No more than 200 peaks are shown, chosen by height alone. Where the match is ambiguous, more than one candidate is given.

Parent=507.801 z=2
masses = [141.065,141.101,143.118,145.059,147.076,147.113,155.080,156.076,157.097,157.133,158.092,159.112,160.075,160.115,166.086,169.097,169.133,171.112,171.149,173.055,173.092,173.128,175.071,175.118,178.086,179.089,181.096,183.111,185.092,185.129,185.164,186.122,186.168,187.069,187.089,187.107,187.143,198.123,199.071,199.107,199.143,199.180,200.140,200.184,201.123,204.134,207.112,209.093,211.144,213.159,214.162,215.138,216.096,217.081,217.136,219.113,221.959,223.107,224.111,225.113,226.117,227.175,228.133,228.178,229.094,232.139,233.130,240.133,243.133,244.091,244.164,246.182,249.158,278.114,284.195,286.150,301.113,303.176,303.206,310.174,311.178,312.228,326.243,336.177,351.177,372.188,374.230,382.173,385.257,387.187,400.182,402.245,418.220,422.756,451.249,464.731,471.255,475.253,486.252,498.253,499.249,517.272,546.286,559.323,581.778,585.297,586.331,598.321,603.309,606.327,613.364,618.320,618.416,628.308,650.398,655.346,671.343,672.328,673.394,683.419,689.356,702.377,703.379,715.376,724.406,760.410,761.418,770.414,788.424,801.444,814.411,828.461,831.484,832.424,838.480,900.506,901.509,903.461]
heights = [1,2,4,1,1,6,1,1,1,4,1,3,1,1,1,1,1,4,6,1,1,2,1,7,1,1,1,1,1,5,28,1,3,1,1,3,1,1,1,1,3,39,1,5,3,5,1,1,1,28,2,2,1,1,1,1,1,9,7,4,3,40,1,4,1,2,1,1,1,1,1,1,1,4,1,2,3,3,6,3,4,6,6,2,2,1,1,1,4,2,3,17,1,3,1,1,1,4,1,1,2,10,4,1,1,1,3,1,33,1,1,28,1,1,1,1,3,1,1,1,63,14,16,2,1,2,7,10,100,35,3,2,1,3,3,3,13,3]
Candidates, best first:
1) ILVATDVAGR [very strong, 99%]
Formula: C44H79N13O14
Bond coverage: 9 of 9
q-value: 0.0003
Order not fixed by the main ion series: none
Peak labels:
788.42,y8
689.36,y7
227.18,b2
199.18,a2
185.16,LV-CO internal
618.32,y6
213.16,LV internal
402.25,y4
901.51,y9
770.41,y8-H2O
517.27,y5
175.12,y1
326.24,b3
200.18,a2 iso1
228.18,b2 iso1
143.12,VA-CO internal
171.11,VA internal
186.17,LV-CO internal iso1
671.34,y7-H2O
303.18,y3
214.16,LV internal iso1
232.14,y2
387.19,VATD internal
336.18,y7-H2O^2
286.15,y3-NH3
284.20,LVA internal
158.09,y1-NH3
672.33,y7-NH3
217.08,TD internal
173.09,AT internal
228.13,VAG internal
155.08,AT-H2O internal
199.07,TD-H2O internal

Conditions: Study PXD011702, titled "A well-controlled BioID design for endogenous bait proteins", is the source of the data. Taxonomy: Homo sapiens. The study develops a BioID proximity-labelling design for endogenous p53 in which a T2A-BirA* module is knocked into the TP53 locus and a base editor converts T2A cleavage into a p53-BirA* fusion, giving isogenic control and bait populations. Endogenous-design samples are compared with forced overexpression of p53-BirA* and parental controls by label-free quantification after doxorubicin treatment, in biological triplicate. The sample: strain: HCT116; material: cells; treatment: doxorubicin and biotin; dose: doxorubicin 1 µM; biotin 50 µM; time: 24 h; medium: McCoy's 5A with dialyzed FBS; extract: streptavidin enrichment of biotinylated proteins. Peptides were produced with trypsin as the protease. Measurements were performed with Q Exactive as the instrument. These are deconvoluted peaks, so an ion of higher charge, the precursor included, can appear at its 1+ m/z.